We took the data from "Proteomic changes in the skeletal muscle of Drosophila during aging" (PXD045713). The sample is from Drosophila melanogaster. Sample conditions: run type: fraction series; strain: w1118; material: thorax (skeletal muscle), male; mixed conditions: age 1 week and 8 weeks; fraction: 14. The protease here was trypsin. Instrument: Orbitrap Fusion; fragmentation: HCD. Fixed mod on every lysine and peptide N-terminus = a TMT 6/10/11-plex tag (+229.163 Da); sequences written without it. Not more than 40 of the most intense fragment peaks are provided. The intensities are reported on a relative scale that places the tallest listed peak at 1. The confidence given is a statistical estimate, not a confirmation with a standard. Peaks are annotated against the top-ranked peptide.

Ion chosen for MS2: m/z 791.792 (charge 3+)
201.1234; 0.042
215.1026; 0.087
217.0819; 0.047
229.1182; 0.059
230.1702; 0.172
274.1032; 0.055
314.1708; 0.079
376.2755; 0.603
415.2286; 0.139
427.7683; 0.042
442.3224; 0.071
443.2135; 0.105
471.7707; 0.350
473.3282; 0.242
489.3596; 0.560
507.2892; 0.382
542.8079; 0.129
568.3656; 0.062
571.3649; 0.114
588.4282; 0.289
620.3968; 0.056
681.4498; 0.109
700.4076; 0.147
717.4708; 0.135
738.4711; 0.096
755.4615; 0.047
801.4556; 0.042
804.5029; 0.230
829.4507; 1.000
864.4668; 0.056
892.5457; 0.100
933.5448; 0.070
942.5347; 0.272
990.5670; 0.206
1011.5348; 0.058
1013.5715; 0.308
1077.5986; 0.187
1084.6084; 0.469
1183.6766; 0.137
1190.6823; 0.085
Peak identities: [(376.2755, "y1 +K"), (489.3596, "y2 +L"), (588.4282, "y3 +V"), (717.4708, "y4 +E"), (804.5029, "y5 +S"), (933.5448, "y6 +E"), (990.5670, "y7 +G"), (1077.5986, "y8 +S"), (1190.6823, "y9 +L"), (442.3224, "b2 +LV"), (571.3649, "b3 +E"), (700.4076, "b4 +E"), (829.4507, "b5 +E"), (942.5347, "b6 +I"), (1013.5715, "b7 +A"), (1084.6084, "b8 +A"), (1183.6766, "b9 +V"), (801.4556, "a5"), (201.1234, "internal-LS"), (217.0819, "internal-ES"), (229.1182, "internal-VE"), (274.1032, "internal-SGE"), (314.1708, "internal-EIA"), (443.2135, "internal-EEIA"), (230.1702, "tag ion")]
Peptide: LVEEEIAAVLSGESEVLK
Conf.: very strong
Formula: C100[13C]8H183N21[15N]2O35
Monoisotopic mass: 2372.3456 Da
Explained intensity: 74%
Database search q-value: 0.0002
Source protein: Z band alternatively spliced PDZ-motif protein 67, isoform G (Zasp67, Q9VT49)
Location: 220-237
Protein's organism: Drosophila melanogaster
Observed mass: 2372.354 Da
Stretches of unproven order: L1-V2